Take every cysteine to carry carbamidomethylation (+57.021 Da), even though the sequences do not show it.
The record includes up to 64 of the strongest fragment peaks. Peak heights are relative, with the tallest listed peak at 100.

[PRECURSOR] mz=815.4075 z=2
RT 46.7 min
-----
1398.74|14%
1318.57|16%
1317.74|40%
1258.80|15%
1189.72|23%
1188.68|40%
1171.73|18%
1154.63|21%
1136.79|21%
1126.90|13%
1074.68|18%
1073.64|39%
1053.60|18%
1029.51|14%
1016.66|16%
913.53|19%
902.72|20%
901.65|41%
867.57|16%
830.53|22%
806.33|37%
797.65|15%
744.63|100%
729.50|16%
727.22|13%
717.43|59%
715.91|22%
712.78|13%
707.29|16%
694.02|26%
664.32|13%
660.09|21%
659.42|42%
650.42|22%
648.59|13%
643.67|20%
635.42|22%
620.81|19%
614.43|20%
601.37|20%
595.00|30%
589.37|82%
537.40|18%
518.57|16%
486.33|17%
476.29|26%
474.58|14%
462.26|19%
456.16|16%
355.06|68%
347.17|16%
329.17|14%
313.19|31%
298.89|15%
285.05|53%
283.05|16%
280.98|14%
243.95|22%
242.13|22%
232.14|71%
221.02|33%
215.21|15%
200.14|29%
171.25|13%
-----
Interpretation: AAGLEDGDALKLEDGR (confident, 99%)
Theoretical neutral mass: 1628.8006 Da
Bonds covered: 13 of 15
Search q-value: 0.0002
Species: Methylorubrum extorquens
Neutral mass: 1628.800 Da
Explained peaks:
-----
1398.74|14% b14
1318.57|16% y12+i
1317.74|40% y12
1258.80|15% unknown
1189.72|23% y11+i
1188.68|40% y11
1171.73|18% unknown
1154.63|21% b12
1136.79|21% unknown
1126.90|13% unknown
1074.68|18% y10+i
1073.64|39% y10
1053.60|18% unknown
1029.51|14% unknown
1016.66|16% y9
913.53|19% b10
902.72|20% y8+i
901.65|41% y8
867.57|16% unknown
830.53|22% y7
806.33|37% p-H2O(2+)
797.65|15% unknown
744.63|100% y14(2+)
729.50|16% b8
727.22|13% unknown
717.43|59% y6
715.91|22% y13(2+)
712.78|13% unknown
707.29|16% unknown
694.02|26% unknown
664.32|13% unknown
660.09|21% unknown
659.42|42% y12(2+)
650.42|22% unknown
648.59|13% unknown
643.67|20% unknown
635.42|22% unknown
620.81|19% unknown
614.43|20% b7
601.37|20% unknown
595.00|30% y11(2+)
589.37|82% y5
537.40|18% y10(2+)
518.57|16% unknown
486.33|17% unknown
476.29|26% y4
474.58|14% unknown
462.26|19% unknown
456.16|16% unknown
355.06|68% unknown
347.17|16% y3
329.17|14% unknown
313.19|31% b4
298.89|15% unknown
285.05|53% unknown
283.05|16% unknown
280.98|14% unknown
243.95|22% unknown
242.13|22% unknown
232.14|71% y2
221.02|33% unknown
215.21|15% y2-NH3
200.14|29% b3
171.25|13% unknown
-----

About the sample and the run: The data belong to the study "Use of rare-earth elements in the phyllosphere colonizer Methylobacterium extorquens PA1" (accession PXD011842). Sample organism: Methylorubrum extorquens PA1. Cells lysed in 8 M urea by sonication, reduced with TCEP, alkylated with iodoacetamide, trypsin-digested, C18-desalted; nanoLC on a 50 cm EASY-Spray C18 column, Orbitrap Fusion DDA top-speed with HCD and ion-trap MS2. Recorded for this sample: strain: PA1; material: bacterial cells. The enzyme used for digestion was trypsin. The instrument was Orbitrap Fusion, and the fragmentation method was HCD. Expect fragment mass errors of up to 0.5 m/z.